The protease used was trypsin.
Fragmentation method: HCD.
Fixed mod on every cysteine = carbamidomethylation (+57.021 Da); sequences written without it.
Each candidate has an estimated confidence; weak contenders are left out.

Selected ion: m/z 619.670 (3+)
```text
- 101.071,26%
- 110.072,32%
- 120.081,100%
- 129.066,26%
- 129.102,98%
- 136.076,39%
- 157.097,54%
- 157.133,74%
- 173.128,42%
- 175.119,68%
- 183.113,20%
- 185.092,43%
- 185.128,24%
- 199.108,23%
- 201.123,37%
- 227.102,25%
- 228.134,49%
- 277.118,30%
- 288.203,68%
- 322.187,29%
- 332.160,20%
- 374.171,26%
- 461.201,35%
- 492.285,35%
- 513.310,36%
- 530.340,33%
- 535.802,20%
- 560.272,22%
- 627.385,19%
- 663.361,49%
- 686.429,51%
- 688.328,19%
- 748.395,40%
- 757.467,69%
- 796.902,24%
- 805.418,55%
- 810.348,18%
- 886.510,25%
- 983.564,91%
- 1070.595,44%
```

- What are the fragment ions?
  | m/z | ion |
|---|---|
| 175.119 | y(1)+ +R |
| 530.340 | y(4)+ +QKV |
| 686.429 | y(6)+ +GV |
| 757.467 | y(7)+ +A |
| 886.510 | y(8)+ +E |
| 983.564 | y(9)+ +P |
| 492.285 | y(9)++ |
| 1070.595 | y(10)+ +S |
| 535.802 | y(10)++ |
| 185.092 | b(2)+ +SP |
| 332.160 | b(3)+ +F |
| 461.201 | b(4)+ +E |
| 560.272 | b(5)+ +V |
| 688.328 | b(6)+ +Q |
| 513.310 | y(4)-NH3+ |
| 157.097 | a(2)+ |
| 129.066 | int(AG) |
| 199.108 | int(PE-CO) |
| 227.102 | int(PE) |
| 228.134 | int(VQ) |
| 277.118 | int(FE) |
| 374.171 | int(PFE) |
| 101.071 | Q immonium |
| 120.081 | F immonium |

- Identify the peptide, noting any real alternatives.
  SPFEVQVSPEAGVQKVR
How sure: 99%

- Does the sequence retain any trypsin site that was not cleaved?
  1 altogether: after K15.

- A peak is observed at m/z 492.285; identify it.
  At m/z 492.285: y(9)++, corresponding to the last 9 residues (PEAGVQKVR), charge 2+.

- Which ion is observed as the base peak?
  m/z 120.081 = F immonium; the immonium ion of phenylalanine.